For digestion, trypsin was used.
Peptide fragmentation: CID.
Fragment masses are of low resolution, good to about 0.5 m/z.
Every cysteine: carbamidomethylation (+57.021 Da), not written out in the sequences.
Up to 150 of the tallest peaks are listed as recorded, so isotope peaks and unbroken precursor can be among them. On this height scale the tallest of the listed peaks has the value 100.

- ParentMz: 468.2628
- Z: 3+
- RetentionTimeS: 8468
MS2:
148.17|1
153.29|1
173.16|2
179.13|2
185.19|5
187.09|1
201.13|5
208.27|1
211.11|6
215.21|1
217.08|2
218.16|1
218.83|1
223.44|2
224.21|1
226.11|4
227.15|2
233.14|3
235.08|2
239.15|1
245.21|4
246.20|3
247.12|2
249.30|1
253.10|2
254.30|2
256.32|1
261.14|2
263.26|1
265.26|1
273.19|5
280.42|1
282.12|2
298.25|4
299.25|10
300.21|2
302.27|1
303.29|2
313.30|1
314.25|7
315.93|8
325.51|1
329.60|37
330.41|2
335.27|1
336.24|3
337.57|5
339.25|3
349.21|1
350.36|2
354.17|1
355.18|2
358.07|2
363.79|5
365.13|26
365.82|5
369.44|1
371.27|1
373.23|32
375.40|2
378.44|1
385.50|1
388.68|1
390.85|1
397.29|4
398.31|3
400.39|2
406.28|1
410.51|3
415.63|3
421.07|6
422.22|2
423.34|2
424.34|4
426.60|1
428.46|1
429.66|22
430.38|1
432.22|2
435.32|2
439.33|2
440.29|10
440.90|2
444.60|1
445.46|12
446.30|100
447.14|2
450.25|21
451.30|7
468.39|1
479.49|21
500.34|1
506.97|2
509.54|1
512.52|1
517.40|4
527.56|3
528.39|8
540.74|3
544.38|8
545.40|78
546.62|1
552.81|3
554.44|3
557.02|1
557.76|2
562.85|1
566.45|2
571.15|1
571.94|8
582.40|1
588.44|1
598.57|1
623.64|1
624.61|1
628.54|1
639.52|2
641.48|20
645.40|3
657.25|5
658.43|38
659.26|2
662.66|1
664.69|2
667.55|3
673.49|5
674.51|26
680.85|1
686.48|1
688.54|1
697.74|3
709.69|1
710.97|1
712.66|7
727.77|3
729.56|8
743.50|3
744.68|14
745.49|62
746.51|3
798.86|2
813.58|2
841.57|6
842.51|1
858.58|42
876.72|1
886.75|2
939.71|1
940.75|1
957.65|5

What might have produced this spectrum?
FLGNIIAEVFNR(+10)
ID confidence: 99%

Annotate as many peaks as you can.
185.19 [y1] | 299.25 [y2] | 446.30 [y3] | 674.51 [y5] | 745.49 [y6] | 373.23 [y6²⁺] | 571.94 [y10²⁺] | 432.22 [b4] | 658.43 [b6] | 329.60 [b6²⁺] | 729.56 [b7] | 957.65 [b9] | 479.49 [b9²⁺] | 641.48 [b6-NH3] | 429.66 [y7²⁺ or b8²⁺] | 528.39 [b5-NH3 or y4-NH3] | 545.40 [y4 or b5] | 858.58 [y7 or b8] | 447.14 [y3 M+1] | 659.26 [b6 M+1] | 746.51 [y6 M+1]

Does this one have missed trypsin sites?
None present.

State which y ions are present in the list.
y1, y2, y3, y5, y6 and y10.